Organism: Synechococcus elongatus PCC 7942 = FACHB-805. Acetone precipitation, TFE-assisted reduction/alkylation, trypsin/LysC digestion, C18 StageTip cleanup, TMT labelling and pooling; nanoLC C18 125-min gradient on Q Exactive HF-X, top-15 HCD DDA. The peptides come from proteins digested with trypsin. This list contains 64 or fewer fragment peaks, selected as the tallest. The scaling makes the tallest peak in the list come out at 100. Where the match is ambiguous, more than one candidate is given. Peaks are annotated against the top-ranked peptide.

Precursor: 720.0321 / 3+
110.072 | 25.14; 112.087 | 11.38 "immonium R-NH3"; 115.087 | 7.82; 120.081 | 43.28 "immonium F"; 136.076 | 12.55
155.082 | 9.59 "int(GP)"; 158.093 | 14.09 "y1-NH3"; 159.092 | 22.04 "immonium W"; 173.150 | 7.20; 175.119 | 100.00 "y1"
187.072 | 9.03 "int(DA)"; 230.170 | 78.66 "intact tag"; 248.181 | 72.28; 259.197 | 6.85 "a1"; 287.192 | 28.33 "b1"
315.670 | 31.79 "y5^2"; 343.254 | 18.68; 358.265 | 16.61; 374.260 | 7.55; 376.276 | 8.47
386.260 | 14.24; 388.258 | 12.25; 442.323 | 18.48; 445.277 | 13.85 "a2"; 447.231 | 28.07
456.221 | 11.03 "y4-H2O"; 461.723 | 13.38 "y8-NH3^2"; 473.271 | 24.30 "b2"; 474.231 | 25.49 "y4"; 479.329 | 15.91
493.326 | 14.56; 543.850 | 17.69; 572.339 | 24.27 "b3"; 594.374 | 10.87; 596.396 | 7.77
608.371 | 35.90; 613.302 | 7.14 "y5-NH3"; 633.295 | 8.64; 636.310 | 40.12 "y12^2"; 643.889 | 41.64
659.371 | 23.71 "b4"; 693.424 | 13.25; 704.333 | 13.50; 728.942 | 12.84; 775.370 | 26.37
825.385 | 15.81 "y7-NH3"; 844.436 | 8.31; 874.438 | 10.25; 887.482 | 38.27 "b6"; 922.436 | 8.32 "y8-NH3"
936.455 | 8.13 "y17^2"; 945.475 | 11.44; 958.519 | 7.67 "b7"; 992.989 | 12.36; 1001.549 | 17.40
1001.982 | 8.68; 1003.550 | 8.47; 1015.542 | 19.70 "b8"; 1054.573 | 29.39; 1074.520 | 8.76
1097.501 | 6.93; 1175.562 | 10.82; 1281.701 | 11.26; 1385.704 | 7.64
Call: [TMT6plex]-GWVSLDAGFGPPDRPSDR
P(correct): 99%
Chemical formula: C93[13C]4H145N26[15N]O29
Precursor error: -2.8 ppm
Explained intensity: 51%
Bond coverage: 10 of 17
Measured neutral mass: 2157.074 Da
Likely also present: [TMT6plex]-SK[TMT6plex]TPLTEAVAAADSQGR, 3+, precursor 720.74. Ions: y4 447.231, y6 633.295, y7 704.333, y8 775.370, y9 874.438, y10 945.475, y11 1074.520, y12 1175.562, y14 1385.704